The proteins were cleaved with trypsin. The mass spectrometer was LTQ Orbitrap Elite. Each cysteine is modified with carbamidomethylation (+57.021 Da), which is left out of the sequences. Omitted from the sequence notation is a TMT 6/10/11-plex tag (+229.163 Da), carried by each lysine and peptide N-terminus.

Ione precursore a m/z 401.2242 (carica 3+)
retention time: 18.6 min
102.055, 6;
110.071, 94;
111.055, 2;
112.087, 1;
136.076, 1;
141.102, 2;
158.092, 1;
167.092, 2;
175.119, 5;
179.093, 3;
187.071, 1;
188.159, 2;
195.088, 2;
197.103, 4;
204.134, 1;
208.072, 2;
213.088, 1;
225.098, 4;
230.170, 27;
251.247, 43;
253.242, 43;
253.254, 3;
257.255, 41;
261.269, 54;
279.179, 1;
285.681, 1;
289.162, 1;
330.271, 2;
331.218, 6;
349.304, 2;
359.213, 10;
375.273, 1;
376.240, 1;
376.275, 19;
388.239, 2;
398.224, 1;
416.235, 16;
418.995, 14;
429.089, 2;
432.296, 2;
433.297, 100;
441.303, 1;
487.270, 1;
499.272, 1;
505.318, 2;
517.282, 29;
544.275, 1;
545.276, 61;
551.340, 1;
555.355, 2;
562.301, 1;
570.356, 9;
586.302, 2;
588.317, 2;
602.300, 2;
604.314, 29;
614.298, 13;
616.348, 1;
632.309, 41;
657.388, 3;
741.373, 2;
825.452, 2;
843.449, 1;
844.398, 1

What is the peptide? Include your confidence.
* EGESHGK	0.99

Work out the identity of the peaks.
y2 433.297; imm H 110.071; b3 545.276; b4 632.309; a4 604.314; a3 517.282; tag ion 230.170; y1 376.275; b2 416.235; b4-H2O 614.298; b1 359.213; y3 570.356; imm E 102.055; a1 331.218; internal SH-CO 197.103; internal SH 225.098; y4 657.388; internal HG-CO 167.092; a2 388.239; internal HG 195.088; y6 843.449; b2-H2O 398.224; y3^2+ 285.681; internal GE 187.071

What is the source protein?
Protocadherin Fat 4 (MGAL_10B034326, A0A8B6E396), residues 1487 to 1493.